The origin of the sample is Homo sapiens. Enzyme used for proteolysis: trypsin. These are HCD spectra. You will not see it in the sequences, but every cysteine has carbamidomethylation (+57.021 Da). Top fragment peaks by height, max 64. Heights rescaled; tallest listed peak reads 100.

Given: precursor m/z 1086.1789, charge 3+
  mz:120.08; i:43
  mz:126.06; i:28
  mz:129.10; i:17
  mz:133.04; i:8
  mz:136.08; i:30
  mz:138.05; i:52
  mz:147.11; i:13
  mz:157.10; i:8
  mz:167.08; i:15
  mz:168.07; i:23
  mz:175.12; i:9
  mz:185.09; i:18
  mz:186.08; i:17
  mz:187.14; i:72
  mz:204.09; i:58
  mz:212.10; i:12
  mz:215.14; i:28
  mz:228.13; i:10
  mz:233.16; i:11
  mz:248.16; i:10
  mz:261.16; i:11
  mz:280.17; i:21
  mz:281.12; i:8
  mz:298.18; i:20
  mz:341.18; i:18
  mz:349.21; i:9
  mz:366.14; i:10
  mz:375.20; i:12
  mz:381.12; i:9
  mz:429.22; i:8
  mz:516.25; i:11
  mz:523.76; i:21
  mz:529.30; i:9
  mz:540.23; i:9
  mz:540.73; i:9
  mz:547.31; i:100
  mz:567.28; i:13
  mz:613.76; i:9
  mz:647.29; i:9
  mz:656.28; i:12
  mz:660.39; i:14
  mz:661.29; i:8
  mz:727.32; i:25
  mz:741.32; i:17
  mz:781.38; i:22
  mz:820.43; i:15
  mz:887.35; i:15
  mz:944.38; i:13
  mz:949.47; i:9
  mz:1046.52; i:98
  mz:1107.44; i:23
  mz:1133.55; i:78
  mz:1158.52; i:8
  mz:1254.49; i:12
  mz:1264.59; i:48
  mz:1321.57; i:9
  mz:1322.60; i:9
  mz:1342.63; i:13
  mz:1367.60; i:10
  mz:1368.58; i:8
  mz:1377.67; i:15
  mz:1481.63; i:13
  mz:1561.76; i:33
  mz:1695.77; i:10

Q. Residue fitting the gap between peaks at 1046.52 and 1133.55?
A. With a residue mass of 87.03, serine (S) matches the gap of 87.03.

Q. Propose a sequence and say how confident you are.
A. TLPDKGEEACGYFLNPSLMSPECLPTTTK
How sure: almost certain

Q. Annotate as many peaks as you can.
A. 147.11: y1, 248.16: y2, 349.21: y3, 547.31: y5, 660.39: y6, 820.43: y7, 949.47: y8, 1046.52: y9, 523.76: y9^2, 1133.55: y10, 567.28: y10^2, 1264.59: y11, 1377.67: y12, 1561.76: y14, 781.38: y14^2, 215.14: b2, 1158.52: b11, 1321.57: b12, 661.29: b12^2, 1695.77: b15, 129.10: y1-H2O, 529.30: y5-H2O, 187.14: a2, 157.10: internal-PS-CO, 167.08: internal-PS-H2O, 185.09: internal-PS, 212.10: internal-NP, 228.13: internal-LN, 233.16: internal-FL-CO, 261.16: internal-FL, 280.17: internal-PSL-H2O, 298.18: internal-PSL, 341.18: internal-PDK, 375.20: internal-FLN, 381.12: internal-CGY, 429.22: internal-PSLM, 516.25: internal-PSLMS, 120.08: imm. F, 133.04: imm. C(cam), 136.08: imm. Y